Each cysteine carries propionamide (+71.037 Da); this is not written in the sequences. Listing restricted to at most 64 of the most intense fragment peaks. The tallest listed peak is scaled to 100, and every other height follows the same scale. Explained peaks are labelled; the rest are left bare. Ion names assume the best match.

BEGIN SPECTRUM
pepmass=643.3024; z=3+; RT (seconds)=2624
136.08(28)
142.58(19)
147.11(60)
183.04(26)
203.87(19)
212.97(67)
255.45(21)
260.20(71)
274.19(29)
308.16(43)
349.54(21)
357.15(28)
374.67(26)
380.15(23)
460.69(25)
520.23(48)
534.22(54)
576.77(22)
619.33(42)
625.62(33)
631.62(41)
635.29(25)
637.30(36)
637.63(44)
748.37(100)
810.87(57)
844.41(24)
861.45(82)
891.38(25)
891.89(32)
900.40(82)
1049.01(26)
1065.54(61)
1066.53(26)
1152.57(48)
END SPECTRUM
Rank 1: no confident match
Precursor neutral mass: 1926.885 Da

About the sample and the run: In terms of species, the sample is from Bos taurus. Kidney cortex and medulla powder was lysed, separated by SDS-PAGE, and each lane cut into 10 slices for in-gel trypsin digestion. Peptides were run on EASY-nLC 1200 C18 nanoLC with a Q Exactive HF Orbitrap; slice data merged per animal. The sample: strain: German Holstein; material: kidney cortex and medulla; medium: total mixed ration, 15% crude protein. The enzyme used for digestion was trypsin. Recorded on Q Exactive HF.